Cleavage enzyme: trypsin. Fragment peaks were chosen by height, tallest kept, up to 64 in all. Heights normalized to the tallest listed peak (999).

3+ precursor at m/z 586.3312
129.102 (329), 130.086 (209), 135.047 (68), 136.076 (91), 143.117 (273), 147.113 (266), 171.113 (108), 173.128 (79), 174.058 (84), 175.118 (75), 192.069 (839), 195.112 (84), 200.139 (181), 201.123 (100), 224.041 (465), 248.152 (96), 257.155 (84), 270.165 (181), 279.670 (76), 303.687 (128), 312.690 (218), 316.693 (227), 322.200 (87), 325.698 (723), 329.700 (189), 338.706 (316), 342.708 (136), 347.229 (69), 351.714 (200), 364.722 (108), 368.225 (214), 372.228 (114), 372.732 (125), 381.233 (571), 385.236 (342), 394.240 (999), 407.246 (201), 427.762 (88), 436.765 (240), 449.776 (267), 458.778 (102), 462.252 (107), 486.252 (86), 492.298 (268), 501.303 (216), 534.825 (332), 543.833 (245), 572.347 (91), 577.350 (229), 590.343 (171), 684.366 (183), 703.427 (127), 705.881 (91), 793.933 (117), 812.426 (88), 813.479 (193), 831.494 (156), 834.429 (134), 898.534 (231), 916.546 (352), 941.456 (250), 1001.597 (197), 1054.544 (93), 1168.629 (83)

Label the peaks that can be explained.
147.113 y1, 347.229 y3, 462.252 y4, 590.343 y5, 703.427 y6, 793.933 y13^2, 171.113 b2, 684.366 b6, 812.426 b7, 941.456 b8, 1054.544 b9, 705.881 b12^2, 129.102 y1-H2O, 130.086 y1-NH3, 572.347 y5-H2O, 143.117 a2

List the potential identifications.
{"AVDRLEQELLKDTVK": 0.99}

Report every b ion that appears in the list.
b2, b6, b7, b8, b9 and b12.

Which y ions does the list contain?
y1, y3, y4, y5, y6 and y13.

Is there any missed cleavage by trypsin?
Yes, 2; the enzyme did not cut after R4 and K11.

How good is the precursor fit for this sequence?
The calculated m/z comes out at 586.3316, for an error of -0.7 ppm.